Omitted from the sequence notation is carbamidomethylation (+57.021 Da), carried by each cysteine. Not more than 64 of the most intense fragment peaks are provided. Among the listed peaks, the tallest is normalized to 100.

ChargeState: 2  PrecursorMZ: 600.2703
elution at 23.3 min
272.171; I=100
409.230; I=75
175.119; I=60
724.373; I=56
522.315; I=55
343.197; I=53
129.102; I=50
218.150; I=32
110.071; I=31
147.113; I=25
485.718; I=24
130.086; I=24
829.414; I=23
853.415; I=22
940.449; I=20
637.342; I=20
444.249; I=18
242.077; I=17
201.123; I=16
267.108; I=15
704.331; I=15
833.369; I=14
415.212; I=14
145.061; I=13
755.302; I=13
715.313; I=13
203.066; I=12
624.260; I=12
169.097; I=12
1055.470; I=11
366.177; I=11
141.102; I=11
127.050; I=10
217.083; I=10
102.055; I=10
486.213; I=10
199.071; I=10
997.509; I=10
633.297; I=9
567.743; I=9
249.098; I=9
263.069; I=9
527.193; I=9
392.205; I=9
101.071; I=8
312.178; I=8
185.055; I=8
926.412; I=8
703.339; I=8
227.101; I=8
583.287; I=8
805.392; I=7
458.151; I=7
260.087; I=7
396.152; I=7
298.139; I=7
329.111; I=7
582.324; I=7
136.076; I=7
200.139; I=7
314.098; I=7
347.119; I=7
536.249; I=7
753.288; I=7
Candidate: GSDSESDLPHR (near certain)
Monoisotopic mass: 1198.5214 Da; Explained intensity: 39%; Bonds covered: 9 of 10; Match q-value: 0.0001; Protein match: LIM and calponin homology domains-containing protein 1 (LIMCH1, Q9UPQ0); Position in protein: 230-240; Taxon: Homo sapiens; Residues the ladder does not order: G1-S2
Annotation: 175.119 [y1]; 312.178 [y2]; 409.230 [y3]; 522.315 [y4]; 637.342 [y5]; 724.373 [y6]; 853.415 [y7]; 940.449 [y8]; 1055.470 [y9]; 145.061 [b2]; 260.087 [b3]; 347.119 [b4]; 392.205 [y3-NH3]; 127.050 [b2-H2O]; 242.077 [b3-H2O]; 329.111 [b4-H2O]; 458.151 [b5-H2O]; 102.055 [imm. E]; 110.071 [imm. H]

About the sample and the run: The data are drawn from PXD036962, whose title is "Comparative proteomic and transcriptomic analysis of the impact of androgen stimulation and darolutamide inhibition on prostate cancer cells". Organism of origin: Homo sapiens. Experimental condition: strain: VCaP; material: prostate cancer cell line. Protein cleavage by trypsin. Precursors were fragmented using HCD; instrument: Q Exactive Plus.